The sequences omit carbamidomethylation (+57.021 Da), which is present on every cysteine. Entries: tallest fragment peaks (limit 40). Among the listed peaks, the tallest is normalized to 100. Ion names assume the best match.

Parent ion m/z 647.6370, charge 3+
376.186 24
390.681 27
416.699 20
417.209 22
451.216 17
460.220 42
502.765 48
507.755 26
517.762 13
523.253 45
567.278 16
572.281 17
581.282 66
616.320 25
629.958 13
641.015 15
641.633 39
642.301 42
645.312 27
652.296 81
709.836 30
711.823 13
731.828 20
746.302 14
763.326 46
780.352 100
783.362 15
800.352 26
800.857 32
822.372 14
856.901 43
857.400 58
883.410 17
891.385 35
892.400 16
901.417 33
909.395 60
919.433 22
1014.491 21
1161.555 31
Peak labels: 376.19 y3; 523.25 y4; 652.30 y5; 780.35 y6; 390.68 y6++; 909.40 y7; 731.83 y12++; 800.35 y13++; 856.90 y14++; 616.32 b5; 416.70 b7++; 919.43 b8; 460.22 b8++; 1161.56 b10; 581.28 b10++; 645.31 b11++; 709.84 b12++; 783.36 b13++; 763.33 y6-NH3; 891.39 y7-H2O; 901.42 b8-H2O; 451.22 b8-H2O++; 1014.49 b9-H2O; 507.76 b9-H2O++; 572.28 b10-H2O++; 641.63 precursor-H2O+++; 800.86 y13++ M+1; 857.40 y14++ M+1
Peptide: DIIHHESSLEQEFNDK [99%]
Modified residues: none
Molecular formula: C83H125N23O31
Calculated monoisotopic mass: 1939.8912 Da
Mass error: -1.0 ppm
Backbone bonds with an ion: 11 of 15
Order not shown by the fragments: D1-I2, E6-S7, N14-K16

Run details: The sample material stems from Adineta vaga. The sample: material: whole animal soluble protein extract. Enzyme: trypsin. Which instrument? timsTOF Pro.